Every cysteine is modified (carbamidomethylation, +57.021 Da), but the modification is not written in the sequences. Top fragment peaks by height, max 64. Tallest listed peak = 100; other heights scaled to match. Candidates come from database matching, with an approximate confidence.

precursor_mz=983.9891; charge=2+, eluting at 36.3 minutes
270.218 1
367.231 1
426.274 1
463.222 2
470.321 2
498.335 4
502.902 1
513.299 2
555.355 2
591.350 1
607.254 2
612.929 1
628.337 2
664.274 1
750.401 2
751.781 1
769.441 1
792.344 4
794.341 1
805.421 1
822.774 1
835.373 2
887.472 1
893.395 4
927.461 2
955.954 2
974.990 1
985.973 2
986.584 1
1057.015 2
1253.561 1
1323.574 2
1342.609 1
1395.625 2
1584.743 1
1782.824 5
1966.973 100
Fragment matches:
1966.973  prec
1782.824  y16
498.335  b5
792.344  y6
893.395  y7
835.373  y15^2
555.355  b6
1323.574  y11-H2O
927.461  y17^2
1395.625  y12-NH3
974.990  prec-H2O^2
270.218  a3
367.231  b4-H2O
Candidates:
#1 IALSLGADYVATGHYCQK	90%
Molecular formula: C87H135N23O27S; Monoisotopic mass: 1965.9618 Da; Precursor mass error: +0.9 ppm; Explained intensity: 78%; Backbone bonds with an ion: 7 of 17; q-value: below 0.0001; Source protein: tRNA-specific 2-thiouridylase MnmA (mnmA, A5FHA9); Species: Flavobacterium johnsoniae

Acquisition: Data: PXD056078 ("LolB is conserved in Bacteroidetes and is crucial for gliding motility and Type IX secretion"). Sample organism: Flavobacterium johnsoniae. The protease here was trypsin. The mass spectrometer used for acquisition was timsTOF Pro.